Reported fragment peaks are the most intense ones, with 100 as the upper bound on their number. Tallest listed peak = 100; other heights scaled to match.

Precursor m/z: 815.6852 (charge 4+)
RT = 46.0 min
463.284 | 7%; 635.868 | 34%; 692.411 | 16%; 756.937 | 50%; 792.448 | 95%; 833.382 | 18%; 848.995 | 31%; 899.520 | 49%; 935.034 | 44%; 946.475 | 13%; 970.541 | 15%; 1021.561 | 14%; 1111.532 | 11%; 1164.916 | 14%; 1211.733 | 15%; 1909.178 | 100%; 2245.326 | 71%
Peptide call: EDVRDAFIC[+57.0215]LTAATLAELPAGSVVGTASLRR [0.90]
Modified residues: carbamidomethylation on C9; Formula: C140H235N41O46S; Matched intensity: 61%; Bond coverage: 10 of 30; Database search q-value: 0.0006; Precursor neutral mass: 3258.712 Da
Peak identities: 635.868 [y13^2+]; 692.411 [y14^2+]; 756.937 [y15^2+]; 792.448 [y16^2+]; 833.382 [b7]; 848.995 [y17^2+]; 899.520 [y18^2+]; 935.034 [y19^2+]; 946.475 [b8]; 970.541 [y20^2+]

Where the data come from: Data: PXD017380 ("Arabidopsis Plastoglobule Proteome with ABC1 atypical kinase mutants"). Derived from Arabidopsis thaliana. The study asks how loss of ABC1 atypical kinases changes the protein composition of chloroplast plastoglobules and thylakoids in Arabidopsis. Wild type and null mutants abc1k1, abc1k3 and abc1k6 were grown on soil, and plastoglobule and thylakoid proteins were separated on two gels (biological replicates). Each lane was cut into gel slices and analysed by label-free LC-MS/MS. Peptides were generated by digestion with trypsin. Measurements were performed with Q Exactive as the instrument.